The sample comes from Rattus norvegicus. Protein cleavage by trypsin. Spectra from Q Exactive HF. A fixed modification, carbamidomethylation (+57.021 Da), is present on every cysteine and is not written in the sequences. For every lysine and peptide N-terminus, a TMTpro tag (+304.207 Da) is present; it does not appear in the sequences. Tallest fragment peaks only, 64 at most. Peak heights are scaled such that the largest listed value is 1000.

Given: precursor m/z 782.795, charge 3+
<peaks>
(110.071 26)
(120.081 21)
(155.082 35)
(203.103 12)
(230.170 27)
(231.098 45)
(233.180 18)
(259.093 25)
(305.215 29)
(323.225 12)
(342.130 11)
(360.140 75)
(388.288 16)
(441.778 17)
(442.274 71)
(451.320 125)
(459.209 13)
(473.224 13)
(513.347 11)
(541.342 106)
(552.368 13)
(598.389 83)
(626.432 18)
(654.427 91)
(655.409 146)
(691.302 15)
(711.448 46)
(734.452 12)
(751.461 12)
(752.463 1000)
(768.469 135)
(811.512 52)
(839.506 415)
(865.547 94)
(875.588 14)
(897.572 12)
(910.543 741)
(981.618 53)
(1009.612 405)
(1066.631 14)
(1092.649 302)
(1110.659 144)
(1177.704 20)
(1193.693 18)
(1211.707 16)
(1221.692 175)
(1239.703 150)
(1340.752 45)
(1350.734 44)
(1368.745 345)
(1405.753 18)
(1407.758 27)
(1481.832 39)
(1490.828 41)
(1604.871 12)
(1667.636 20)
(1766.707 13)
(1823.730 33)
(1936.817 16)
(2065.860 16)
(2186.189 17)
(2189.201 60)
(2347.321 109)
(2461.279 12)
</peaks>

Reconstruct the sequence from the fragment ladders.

The precursor at m/z 782.795, charge 3+, has a neutral mass of 2345.363 Da.

The y series is read from the C-terminus and starts from water plus a proton (19.018):
y1 451.320: +432.302 = K(+304.21)
y2 598.389: +147.069 = F
y3 655.409: +57.020 = G
y4 752.463: +97.054 = P
y5 865.547: +113.084 = L/I
From the final y ion to the full peptide (MH+): 1480.82 = residues left unassigned

Beginning at a proton (1.007), read the b ions from the N-terminus:
b1 442.274: +441.267 = H with the terminal +304.21
b2 541.342: +99.068 = V
b3 654.427: +113.085 = L/I
b4 711.448: +57.021 = G
b5 768.469: +57.021 = G
b6 839.506: +71.037 = A
b7 910.543: +71.037 = A
b8 1009.612: +99.069 = V
b9 1110.659: +101.047 = T
b10 1239.703: +129.044 = E
b11 1368.745: +129.042 = E
b12 1481.832: +113.087 = L/I

Match: HVIGGAAVTEEIIPGFK, calculated mass 2345.360 Da. Caveat: nothing in these steps tells L from I.

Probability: 0.99
Peak annotations:
- y4, 752.46
- b7, 910.54
- b6, 839.51
- b8, 1009.61
- b11, 1368.75
- b9-H2O, 1092.65
- b10-H2O, 1221.69
- b10, 1239.70
- y3, 655.41
- b9, 1110.66
- b5, 768.47
- y1, 451.32
- b2, 541.34
- y5, 865.55
- b3, 654.43
- y2, 598.39
- int TEE, 360.14
- b1, 442.27
- a8, 981.62
- a6, 811.51
- b4, 711.45
- a11, 1340.75
- int TE, 231.10
- b11-H2O, 1350.73
- b12, 1481.83
- int PG, 155.08
- tag ion, 305.22
- imm. H, 110.07
- int EE, 259.09
- imm. F, 120.08
- a3, 626.43
- a10, 1211.71
- int VTEE, 459.21
- int TEEI, 473.22
- int TE-CO, 203.10
- y4-H2O, 734.45
- a2, 513.35
- int TEE-H2O, 342.13